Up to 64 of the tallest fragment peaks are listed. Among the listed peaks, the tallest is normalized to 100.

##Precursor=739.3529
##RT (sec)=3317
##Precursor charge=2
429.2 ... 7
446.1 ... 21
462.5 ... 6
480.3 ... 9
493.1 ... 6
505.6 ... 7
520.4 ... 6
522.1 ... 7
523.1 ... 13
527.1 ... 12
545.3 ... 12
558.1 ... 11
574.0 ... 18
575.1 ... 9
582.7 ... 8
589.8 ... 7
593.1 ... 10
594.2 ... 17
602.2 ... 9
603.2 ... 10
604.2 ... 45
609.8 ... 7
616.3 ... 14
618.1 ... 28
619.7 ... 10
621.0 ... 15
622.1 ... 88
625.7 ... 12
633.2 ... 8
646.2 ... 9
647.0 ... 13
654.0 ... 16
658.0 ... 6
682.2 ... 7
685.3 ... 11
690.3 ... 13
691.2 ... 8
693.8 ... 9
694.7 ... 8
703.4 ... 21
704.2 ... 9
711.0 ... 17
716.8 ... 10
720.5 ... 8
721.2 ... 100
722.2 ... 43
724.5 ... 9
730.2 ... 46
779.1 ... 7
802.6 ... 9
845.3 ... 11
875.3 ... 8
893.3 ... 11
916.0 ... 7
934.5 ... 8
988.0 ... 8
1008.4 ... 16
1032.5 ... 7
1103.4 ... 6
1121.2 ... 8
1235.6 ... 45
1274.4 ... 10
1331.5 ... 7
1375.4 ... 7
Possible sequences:
1. IENC[Nethylmaleimide]NYAVELGK, probability 65%
2. LENC[Nethylmaleimide]NYAVELGK, probability 35%
Leucine and isoleucine cannot be told apart here.
Precursor neutral mass: 1476.691 Da
Labelled peaks (best match): 429.2 -> y4-NH3 | 446.1 -> y4 | 527.1 -> y5-H2O | 545.3 -> y5 | 616.3 -> y6 | 618.1 -> y10 2+ | 682.2 -> b5-NH3 | 730.2 -> precursor-H2O 2+ | 845.3 -> b6-NH3 | 875.3 -> y8-H2O | 893.3 -> y8 | 1032.5 -> b8 | 1103.4 -> y9-H2O | 1235.6 -> y10 | 1274.4 -> b10 | 1331.5 -> b11

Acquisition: Protein cleavage by trypsin. The mass spectrometer used was Orbitrap Fusion Lumos, with CID as the fragmentation method. The fragment scans are low resolution (about ±0.5 m/z).